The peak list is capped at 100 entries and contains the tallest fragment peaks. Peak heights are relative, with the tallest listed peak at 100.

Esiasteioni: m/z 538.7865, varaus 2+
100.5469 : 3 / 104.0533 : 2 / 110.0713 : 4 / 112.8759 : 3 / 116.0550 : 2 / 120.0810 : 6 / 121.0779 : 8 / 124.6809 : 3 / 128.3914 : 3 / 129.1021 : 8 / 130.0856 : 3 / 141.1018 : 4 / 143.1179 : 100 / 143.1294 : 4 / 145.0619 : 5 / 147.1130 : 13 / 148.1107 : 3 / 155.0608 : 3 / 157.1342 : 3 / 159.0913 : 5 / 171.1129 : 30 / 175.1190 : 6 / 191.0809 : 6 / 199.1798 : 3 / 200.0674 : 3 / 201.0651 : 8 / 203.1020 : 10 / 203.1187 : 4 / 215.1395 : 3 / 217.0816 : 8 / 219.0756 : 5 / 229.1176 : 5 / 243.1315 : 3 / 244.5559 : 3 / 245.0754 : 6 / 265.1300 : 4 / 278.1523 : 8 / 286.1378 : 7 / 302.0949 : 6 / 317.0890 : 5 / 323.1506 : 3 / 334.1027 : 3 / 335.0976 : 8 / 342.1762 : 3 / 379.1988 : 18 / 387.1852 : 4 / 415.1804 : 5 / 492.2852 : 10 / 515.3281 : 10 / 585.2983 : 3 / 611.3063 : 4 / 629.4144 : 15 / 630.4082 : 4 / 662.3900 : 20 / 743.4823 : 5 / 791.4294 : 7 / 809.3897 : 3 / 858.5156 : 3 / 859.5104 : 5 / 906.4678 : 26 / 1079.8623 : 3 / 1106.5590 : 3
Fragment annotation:
147.1130	y1
278.1523	y2
379.1988	y3
492.2852	y4
662.3900	y6
791.4294	y7
906.4678	y8
171.1129	b2
286.1378	b3
415.1804	b4
585.2983	b6
129.1021	y1-H2O
130.0856	y1-NH3
143.1179	a2
387.1852	a4
215.1395	internal LT
217.0816	internal DE-CO
229.1176	internal LD
245.0754	internal DE
104.0533	immonium M
Interpretation: GLDEGILTMK
Est. probability: 99%
Alternatives: n/a
Elemental formula: C46H81N11O16S | Calculated mass: 1075.5583 Da | Mass error: +0.1 ppm | Intensity explained: 59% | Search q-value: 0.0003 | Source protein: peptidylprolyl isomerase (LOC112280945, A0A7I4FPX0) | Protein's organism: Physcomitrium patens | Precursor neutral mass: 1075.558 Da

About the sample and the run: Source organism: Physcomitrium patens. Sample details: material: protonema; treatment: high light; time: 1 h; mixed genotypes: wild type background (plastid roGFP2 sensor line) and gr1 knockout. Protease for the digest: trypsin. Acquisition details: instrument Q Exactive, fragmentation HCD.